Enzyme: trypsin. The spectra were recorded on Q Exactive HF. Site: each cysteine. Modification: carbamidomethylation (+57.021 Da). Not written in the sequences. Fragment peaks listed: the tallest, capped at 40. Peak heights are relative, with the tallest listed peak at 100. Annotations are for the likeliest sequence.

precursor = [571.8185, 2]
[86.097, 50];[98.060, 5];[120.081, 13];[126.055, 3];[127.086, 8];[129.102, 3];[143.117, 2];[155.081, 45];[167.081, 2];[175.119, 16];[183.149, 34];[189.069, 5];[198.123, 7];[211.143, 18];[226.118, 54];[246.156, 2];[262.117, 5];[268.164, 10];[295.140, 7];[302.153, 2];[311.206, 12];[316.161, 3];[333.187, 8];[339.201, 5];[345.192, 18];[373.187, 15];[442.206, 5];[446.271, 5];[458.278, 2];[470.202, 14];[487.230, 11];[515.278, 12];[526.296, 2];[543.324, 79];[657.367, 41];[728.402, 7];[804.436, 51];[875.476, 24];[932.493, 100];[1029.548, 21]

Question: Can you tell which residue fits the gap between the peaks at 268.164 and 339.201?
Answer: The spacing of 71.037 matches alanine (A), whose residue mass is 71.037.

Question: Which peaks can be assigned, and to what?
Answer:
L/I immonium: 86.097
F immonium: 120.081
int PG-CO: 127.086
int PG: 155.081
y1: 175.119
a2: 183.149
b2: 211.143
int PGA: 226.118
y2: 246.156
int FN: 262.117
b3: 268.164
a4: 311.206
y3-NH3: 316.161
y3: 333.187
b4: 339.201
int PGAF: 373.187
y4: 446.271
int PGAFN: 487.230
y10 2+: 515.278
y5-NH3: 526.296
y5: 543.324
y6: 657.367
y7: 804.436
y8: 875.476
y9: 932.493
y10: 1029.548

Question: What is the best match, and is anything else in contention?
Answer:
* LPGAFNPLSAR, probability 99%

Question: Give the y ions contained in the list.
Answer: y1, y2, y3, y4, y5, y6, y7, y8, y9 and y10.